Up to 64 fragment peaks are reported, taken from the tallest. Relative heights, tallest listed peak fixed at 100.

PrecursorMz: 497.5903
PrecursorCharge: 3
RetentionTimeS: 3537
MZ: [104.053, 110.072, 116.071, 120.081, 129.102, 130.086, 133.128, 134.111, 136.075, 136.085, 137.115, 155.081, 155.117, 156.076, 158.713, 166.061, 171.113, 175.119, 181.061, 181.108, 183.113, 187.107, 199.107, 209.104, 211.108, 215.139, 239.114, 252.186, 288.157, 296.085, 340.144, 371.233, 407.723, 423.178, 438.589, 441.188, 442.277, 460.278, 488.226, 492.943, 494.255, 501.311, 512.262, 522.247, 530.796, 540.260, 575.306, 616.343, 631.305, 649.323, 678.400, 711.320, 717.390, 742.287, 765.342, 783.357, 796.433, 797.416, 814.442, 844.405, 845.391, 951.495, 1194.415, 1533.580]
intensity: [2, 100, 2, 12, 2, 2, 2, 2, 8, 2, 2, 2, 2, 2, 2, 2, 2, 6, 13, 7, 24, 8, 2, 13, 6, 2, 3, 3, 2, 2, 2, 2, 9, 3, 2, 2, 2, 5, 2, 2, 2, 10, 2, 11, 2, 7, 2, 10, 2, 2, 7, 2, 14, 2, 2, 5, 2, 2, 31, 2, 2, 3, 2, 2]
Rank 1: HAMTVHPTDLNVR
ID confidence: 99%
Modifications: none; Chemical formula: C63H103N21O19S; Monoisotopic mass: 1489.7460 Da; Precursor mass error: +2.1 ppm; Explained intensity: 61%; Cleavages seen: 9 of 12; Protein's organism: Homo sapiens
Matched peaks: y1 (175.119), y4 (501.311), y5 (616.343), y6 (717.390), y7 (814.442), y7²⁺ (407.723), y8 (951.495), b2 (209.104), b3 (340.144), b4 (441.188), b5 (540.260), y7-H2O (796.433), y7-NH3 (797.416), b4-H2O (423.178), b5-H2O (522.247), a2 (181.108), a5 (512.262), internal PT-CO (171.113), internal PT (199.107), immonium M (104.053), immonium H (110.072)

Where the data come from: Organism(s): Homo sapiens. Conditions of this sample: material: cultured cells; method: SILAC triplex (light, medium, heavy), Q Exactive HCD DDA; mixed cell types: embryonic stem cells, embryonic stem cell-derived MSC, bone marrow-derived MSC; extract: nuclear protein fraction; fraction: 8. Protein cleavage by trypsin. Fragmentation used: HCD.